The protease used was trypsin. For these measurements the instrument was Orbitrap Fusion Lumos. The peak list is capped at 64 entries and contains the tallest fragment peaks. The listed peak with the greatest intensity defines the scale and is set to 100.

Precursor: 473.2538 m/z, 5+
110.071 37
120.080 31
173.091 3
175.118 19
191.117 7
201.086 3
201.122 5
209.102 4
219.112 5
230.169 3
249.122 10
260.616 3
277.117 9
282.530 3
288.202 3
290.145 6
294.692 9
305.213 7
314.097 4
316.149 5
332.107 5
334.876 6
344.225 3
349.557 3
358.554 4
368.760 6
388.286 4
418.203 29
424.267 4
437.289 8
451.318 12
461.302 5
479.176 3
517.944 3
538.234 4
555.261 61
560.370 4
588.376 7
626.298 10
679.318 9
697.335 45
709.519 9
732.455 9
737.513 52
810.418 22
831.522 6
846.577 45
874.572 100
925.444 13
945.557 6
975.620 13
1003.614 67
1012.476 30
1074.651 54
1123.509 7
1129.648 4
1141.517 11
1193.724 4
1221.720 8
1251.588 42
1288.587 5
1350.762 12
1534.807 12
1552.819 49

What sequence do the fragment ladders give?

Precursor neutral mass is 2361.233 Da (m/z 473.2538, charge state 5+).

For the y series, read from the C-terminus and start from water plus a proton (19.018):
y1 175.118: +156.100 = R
y2 290.145: +115.027 = D
y3 418.203: +128.058 = Q
y4 555.261: +137.058 = H
y5 626.298: +71.037 = A
y6 697.335: +71.037 = A
y7 810.418: +113.083 = L/I
y8 925.444: +115.026 = D
y9 1012.476: +87.032 = S
y10 1141.517: +129.041 = E
y11 1288.587: +147.070 = F
Last y ion to MH+: 1073.65 = a gap (residues unknown)

b series, read from the N-terminus, beginning at a proton (1.007):
b1 737.513: +736.506 = K(+304.21) with the terminal +304.21
b2 874.572: +137.059 = H
b3 1003.614: +129.042 = E
b4 1074.651: +71.037 = A
b5 1221.720: +147.069 = F
b6 1350.762: +129.042 = E
b8 1552.819: +202.057 = a gap (could be D + S, in either order)

Spectrum assigned to (+304.21)-K(+304.21)HEAFESDLAAHQDR (calc. 2361.232 Da). Telling L from I takes more than these masses.

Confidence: confident
Annotated peaks: y_1 at 175.118 | y_2 at 290.145 | y_3 at 418.203 | y_4 at 555.261 | y_5 at 626.298 | y_6 at 697.335 | y_7 at 810.418 | y_8 at 925.444 | y_9 at 1012.476 | y_10 at 1141.517 | y_11 at 1288.587 | b_1 at 737.513 | b_2 at 874.572 | b_3 at 1003.614 | b_4 at 1074.651 | b_5 at 1221.720 | b_6 at 1350.762 | b_8 at 1552.819 | y_4-NH3 at 538.234 | y_6-H2O at 679.318 | y_10-H2O at 1123.509 | b_8-H2O at 1534.807 | a_1 at 709.519 | a_2 at 846.577 | a_3 at 975.620 | a_5 at 1193.724 | internal EA-CO at 173.091 | internal AF-CO at 191.117 | internal EA at 201.086 | internal AH at 209.102 | internal AF at 219.112 | internal FE-CO at 249.122 | internal FE at 277.117 | internal ESD-H2O at 314.097 | internal SDL at 316.149 | internal ESD at 332.107 | internal FESD at 479.176 | immonium H at 110.071 | immonium F at 120.080 | tag ion at 305.213